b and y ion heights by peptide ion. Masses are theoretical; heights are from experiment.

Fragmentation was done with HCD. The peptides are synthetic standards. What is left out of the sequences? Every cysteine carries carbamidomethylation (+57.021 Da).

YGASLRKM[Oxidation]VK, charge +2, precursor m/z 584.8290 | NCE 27
147.113 / 42 (y1)
221.092 / 39 (b2)
246.181 / 27 (y2)
292.129 / 21 (b3)
393.217 / 17 (y3)
439.268 / 19 (y7 2+)
462.242 / 24 (b8 2+)
474.787 / 28 (y8 2+)
503.297 / 61 (y9 2+)
511.776 / 100 (b9 2+)
648.346 / 15 (b6)
677.413 / 23 (y5)
776.441 / 21 (b7)
877.529 / 30 (y7)
923.477 / 23 (b8)
1005.587 / 26 (y9)
1022.545 / 48 (b9)

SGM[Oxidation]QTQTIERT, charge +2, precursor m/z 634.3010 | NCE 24
276.167 / 38 (y2)
292.096 / 39 (b3)
405.209 / 66 (y3)
420.155 / 32 (b4)
488.757 / 15 (y8 2+)
518.293 / 52 (y4)
521.202 / 21 (b5)
562.274 / 82 (y9 2+)
574.772 / 58 (b10 2+)
590.785 / 17 (y10 2+)
619.341 / 80 (y5)
649.261 / 17 (b6)
747.400 / 100 (y6)
848.447 / 97 (y7)
976.506 / 72 (y8)

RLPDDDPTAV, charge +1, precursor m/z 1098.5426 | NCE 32
270.192 / 3 (b2)
387.224 / 2 (y4)
482.272 / 14 (b4)
597.299 / 26 (b5)
712.326 / 100 (b6)
829.357 / 2 (y8)

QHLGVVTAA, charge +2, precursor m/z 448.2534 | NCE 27
161.092 / 100 (y2)
262.140 / 26 (y3)
266.125 / 14 (b2)
317.687 / 4 (b6 2+)
361.208 / 5 (y4)
368.211 / 19 (b7 2+)
379.209 / 13 (b3)
384.224 / 7 (y8 2+)
403.730 / 4 (b8 2+)
436.230 / 4 (b4)
517.298 / 13 (y6)
535.299 / 59 (b5)
634.367 / 76 (b6)
735.415 / 68 (b7)
806.452 / 15 (b8)

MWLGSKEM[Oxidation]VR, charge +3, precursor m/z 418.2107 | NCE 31
175.119 / 79 (y1)
318.127 / 38 (b2)
383.200 / 31 (y6 2+)
411.711 / 93 (y7 2+)
421.223 / 16 (y3)
468.253 / 100 (y8 2+)
550.265 / 51 (y4)
561.292 / 10 (y9 2+)
678.360 / 15 (y5)
765.392 / 16 (y6)
822.414 / 66 (y7)

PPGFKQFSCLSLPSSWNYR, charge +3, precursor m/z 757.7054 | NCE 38
175.119 / 13 (y1)
195.113 / 2 (b2)
252.134 / 3 (b3)
338.182 / 5 (y2)
399.203 / 6 (b4)
401.716 / 1 (b7 2+)
445.232 / 2 (b8 2+)
452.225 / 5 (y3)
455.214 / 10 (y7 2+)
511.756 / 2 (y8 2+)
525.247 / 3 (b9 2+)
527.298 / 8 (b5)
611.814 / 1 (y10 2+)
625.305 / 1 (b11 2+)
638.305 / 6 (y4)
655.356 / 3 (b6)
725.337 / 14 (y5)
802.425 / 3 (b7)
812.369 / 26 (y6)
889.457 / 4 (b8)
909.421 / 100 (y7)
1022.505 / 7 (y8)
1049.487 / 2 (b9)
1109.537 / 14 (y9)
1162.571 / 1 (b10)
1222.621 / 2 (y10)
1249.603 / 2 (b11)
1362.688 / 1 (b12)
1382.652 / 1 (y11)

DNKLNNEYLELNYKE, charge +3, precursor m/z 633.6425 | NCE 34
148.060 / 47 (y1)
230.077 / 18 (b2)
276.155 / 100 (y2)
350.175 / 13 (b6 2+)
358.172 / 17 (b3)
414.696 / 26 (b7 2+)
439.219 / 42 (y3)
454.740 / 4 (y7 2+)
471.256 / 20 (b4)
496.228 / 3 (b8 2+)
552.770 / 1 (b9 2+)
553.262 / 41 (y4)
585.299 / 15 (b5)
617.291 / 3 (b10 2+)
666.346 / 37 (y5)
699.342 / 18 (b6)
795.388 / 47 (y6)
828.385 / 32 (b7)
876.434 / 2 (b14 2+)
908.472 / 36 (y7)
991.448 / 11 (b8)
1071.536 / 11 (y8)
1104.532 / 2 (b9)

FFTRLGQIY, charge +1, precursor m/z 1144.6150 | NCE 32
182.081 / 8 (y1)
295.144 / 59 (b2)
396.192 / 24 (b3)
552.293 / 100 (b4)
593.329 / 12 (y5)
665.377 / 15 (b5)
722.398 / 49 (b6)
749.430 / 28 (y6)
850.457 / 73 (b7)
850.478 / 73 (y7)
963.541 / 68 (b8)
997.547 / 7 (y8)

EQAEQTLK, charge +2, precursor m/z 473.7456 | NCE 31
147.113 / 36 (y1)
258.108 / 10 (b2)
260.197 / 23 (y2)
329.146 / 4 (b3)
361.245 / 27 (y3)
489.303 / 26 (y4)
618.346 / 36 (y5)
689.383 / 100 (y6)

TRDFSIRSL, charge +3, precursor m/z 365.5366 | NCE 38
132.102 / 14 (y1)
187.095 / 2 (b3 2+)
219.134 / 8 (y2)
258.156 / 16 (b2)
373.183 / 100 (b3)
375.235 / 87 (y3)
438.738 / 2 (b7 2+)
488.319 / 60 (y4)
520.251 / 16 (b4)
575.351 / 35 (y5)
607.283 / 8 (b5)

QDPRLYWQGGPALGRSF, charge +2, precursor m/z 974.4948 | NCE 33
166.086 / 1 (y1)
244.093 / 1 (b2)
253.118 / 1 (y2)
466.241 / 1 (y4)
497.247 / 1 (b4)
579.325 / 1 (y5)
747.415 / 1 (y7)
804.426 / 1 (y14 2+)
804.436 / 1 (y8)
852.952 / 100 (y15 2+)
861.458 / 2 (y9)
891.955 / 1 (b16 2+)
989.516 / 1 (y10)
1175.596 / 1 (y11)
1201.575 / 1 (b10)
1338.659 / 1 (y12)
1451.743 / 1 (y13)

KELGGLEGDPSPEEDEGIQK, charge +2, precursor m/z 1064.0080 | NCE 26
258.145 / 5 (b2)
275.171 / 7 (y2)
371.229 / 3 (b3)
388.255 / 1 (y3)
428.250 / 1 (b4)
445.277 / 8 (y4)
485.272 / 1 (b5)
574.320 / 15 (y5)
598.356 / 7 (b6)
689.346 / 4 (y6)
727.398 / 12 (b7)
784.420 / 2 (b8)
818.389 / 3 (y7)
841.873 / 1 (b16 2+)
870.384 / 3 (b17 2+)
899.447 / 100 (b9)
926.926 / 3 (b18 2+)
935.439 / 10 (y18 2+)
990.955 / 9 (b19 2+)
999.961 / 9 (y19 2+)
1044.484 / 11 (y9)
1083.532 / 8 (b11)
1131.516 / 1 (y10)
1228.569 / 79 (y11)
1309.627 / 3 (b13)
1343.596 / 1 (y12)
1400.618 / 10 (y13)
1438.670 / 1 (b14)
1529.660 / 4 (y14)
1553.697 / 7 (b15)
1682.739 / 2 (b16)
1852.845 / 1 (b18)

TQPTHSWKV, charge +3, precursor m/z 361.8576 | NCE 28
118.086 / 29 (y1)
230.114 / 76 (b2)
246.181 / 45 (y2)
328.679 / 39 (y5 2+)
379.203 / 32 (y6 2+)
427.730 / 100 (y7 2+)
432.261 / 19 (y3)
483.743 / 12 (b8 2+)
519.293 / 43 (y4)
656.352 / 52 (y5)
757.399 / 42 (y6)